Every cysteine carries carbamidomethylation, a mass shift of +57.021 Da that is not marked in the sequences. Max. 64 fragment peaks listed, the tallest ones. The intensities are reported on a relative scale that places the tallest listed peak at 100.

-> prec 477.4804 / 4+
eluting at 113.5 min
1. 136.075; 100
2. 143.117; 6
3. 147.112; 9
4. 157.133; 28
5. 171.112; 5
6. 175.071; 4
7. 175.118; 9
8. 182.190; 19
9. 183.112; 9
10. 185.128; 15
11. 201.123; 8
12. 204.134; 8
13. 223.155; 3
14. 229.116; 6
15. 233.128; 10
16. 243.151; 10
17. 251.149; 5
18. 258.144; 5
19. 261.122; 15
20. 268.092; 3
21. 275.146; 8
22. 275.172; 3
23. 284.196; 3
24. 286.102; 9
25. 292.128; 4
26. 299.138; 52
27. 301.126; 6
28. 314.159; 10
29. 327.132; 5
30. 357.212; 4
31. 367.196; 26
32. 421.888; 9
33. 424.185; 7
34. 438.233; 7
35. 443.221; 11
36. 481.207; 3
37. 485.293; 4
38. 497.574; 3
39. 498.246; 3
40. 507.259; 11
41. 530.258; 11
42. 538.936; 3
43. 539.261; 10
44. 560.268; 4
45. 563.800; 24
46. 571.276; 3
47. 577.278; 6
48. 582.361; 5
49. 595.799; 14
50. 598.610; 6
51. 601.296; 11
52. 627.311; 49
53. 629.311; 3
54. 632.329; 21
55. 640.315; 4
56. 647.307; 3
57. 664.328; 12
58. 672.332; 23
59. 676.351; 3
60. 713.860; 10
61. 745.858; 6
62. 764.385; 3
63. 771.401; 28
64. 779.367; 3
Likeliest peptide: IDSTYHLEQVGDAM[Oxidation]RR, probability 99%
Modified residues: oxidation on M14; Chemical formula: C79H127N25O28S; Calculated monoisotopic mass: 1905.9003 Da; Mass error: -4.1 ppm; Share of listed intensity explained: 33%; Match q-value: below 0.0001; Source protein: Synaptic vesicle membrane protein VAT-1 homolog (vat1, Q8JFV8); Organism: Danio rerio; Order not shown by the fragments: S3-T4, E8-D12, A13-R15
What each peak is: 136.075 is immonium Y, 175.118 is y1, 201.123 is a2, 229.116 is b2, 243.151 is y4-CH4SO++, 275.146 is y4++, 443.221 is y11+++, 485.293 is y4-CH4SO, 497.574 is y12+++, 507.259 is y9-CH4SO++, 539.261 is y9++, 560.268 is y14+++, 563.800 is y10-CH4SO++, 595.799 is y10++, 598.610 is y15+++, 713.860 is y12-CH4SO++, 745.858 is y12++
Probable second peptide in the scan: ALVAYYQK [z=2] - 147.112 is y1, 185.128 is b2, 275.172 is y2, 284.196 is b3, 438.233 is y3, 601.296 is y4, 672.332 is y5, 771.401 is y6

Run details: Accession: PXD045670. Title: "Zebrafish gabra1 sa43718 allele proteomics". The biological source of the sample is Danio rerio. Experimental condition: material: whole brain homogenate. Proteins were subjected to digestion with trypsin. Instrument = Q Exactive.